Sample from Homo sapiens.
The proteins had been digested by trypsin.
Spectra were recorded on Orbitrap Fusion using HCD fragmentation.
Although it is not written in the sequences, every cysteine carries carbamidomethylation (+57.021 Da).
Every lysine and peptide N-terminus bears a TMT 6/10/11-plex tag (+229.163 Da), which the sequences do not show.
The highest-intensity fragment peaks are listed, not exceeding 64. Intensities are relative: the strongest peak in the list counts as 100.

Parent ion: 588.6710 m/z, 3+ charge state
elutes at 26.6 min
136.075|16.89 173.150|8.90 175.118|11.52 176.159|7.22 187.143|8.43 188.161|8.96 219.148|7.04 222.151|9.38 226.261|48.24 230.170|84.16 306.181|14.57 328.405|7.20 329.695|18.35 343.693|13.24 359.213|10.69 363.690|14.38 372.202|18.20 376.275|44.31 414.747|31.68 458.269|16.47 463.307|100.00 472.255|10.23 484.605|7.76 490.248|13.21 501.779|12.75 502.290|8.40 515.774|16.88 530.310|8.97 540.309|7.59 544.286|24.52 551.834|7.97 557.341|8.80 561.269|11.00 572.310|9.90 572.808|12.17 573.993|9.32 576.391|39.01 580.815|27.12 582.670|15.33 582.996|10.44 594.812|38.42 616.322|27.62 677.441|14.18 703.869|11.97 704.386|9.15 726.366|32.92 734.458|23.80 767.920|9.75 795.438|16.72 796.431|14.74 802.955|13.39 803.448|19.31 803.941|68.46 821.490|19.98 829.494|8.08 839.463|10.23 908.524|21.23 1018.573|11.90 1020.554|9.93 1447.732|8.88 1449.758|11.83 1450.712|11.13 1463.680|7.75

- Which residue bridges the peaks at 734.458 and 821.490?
  Spacing 87.032 -> serine (S), residue mass 87.032.

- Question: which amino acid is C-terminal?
  Lysine, written K.

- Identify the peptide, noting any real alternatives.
  GRNEGLSSGTLSK (confidence 99%)

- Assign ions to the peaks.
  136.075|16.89 [unknown] 173.150|8.90 [unknown] 175.118|11.52 [unknown] 176.159|7.22 [unknown] 187.143|8.43 [unknown] 188.161|8.96 [unknown] 219.148|7.04 [unknown] 222.151|9.38 [b2^2] 226.261|48.24 [unknown] 230.170|84.16 [cleaved tag] 306.181|14.57 [unknown] 328.405|7.20 [unknown] 329.695|18.35 [unknown] 343.693|13.24 [b4^2] 359.213|10.69 [unknown] 363.690|14.38 [b5-17^2] 372.202|18.20 [b5^2] 376.275|44.31 [y1] 414.747|31.68 [unknown] 458.269|16.47 [unknown] 463.307|100.00 [y2] 472.255|10.23 [b7^2] 484.605|7.76 [unknown] 490.248|13.21 [unknown] 501.779|12.75 [unknown] 502.290|8.40 [unknown] 515.774|16.88 [b8^2] 530.310|8.97 [unknown] 540.309|7.59 [b3-17] 544.286|24.52 [b9^2] 551.834|7.97 [unknown] 557.341|8.80 [b3] 561.269|11.00 [unknown] 572.310|9.90 [unknown] 572.808|12.17 [unknown] 573.993|9.32 [unknown] 576.391|39.01 [y3] 580.815|27.12 [unknown] 582.670|15.33 [parent-18^3] 582.996|10.44 [parent-17^3] 594.812|38.42 [b10^2] 616.322|27.62 [unknown] 677.441|14.18 [y4] 703.869|11.97 [unknown] 704.386|9.15 [unknown] 726.366|32.92 [b5-17] 734.458|23.80 [y5] 767.920|9.75 [unknown] 795.438|16.72 [unknown] 796.431|14.74 [unknown] 802.955|13.39 [unknown] 803.448|19.31 [unknown] 803.941|68.46 [unknown] 821.490|19.98 [y6] 829.494|8.08 [unknown] 839.463|10.23 [b6-17] 908.524|21.23 [y7] 1018.573|11.90 [unknown] 1020.554|9.93 [unknown] 1447.732|8.88 [unknown] 1449.758|11.83 [unknown] 1450.712|11.13 [unknown] 1463.680|7.75 [unknown]

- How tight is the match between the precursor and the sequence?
  A theoretical m/z of 588.6720 puts the error at -1.8 ppm.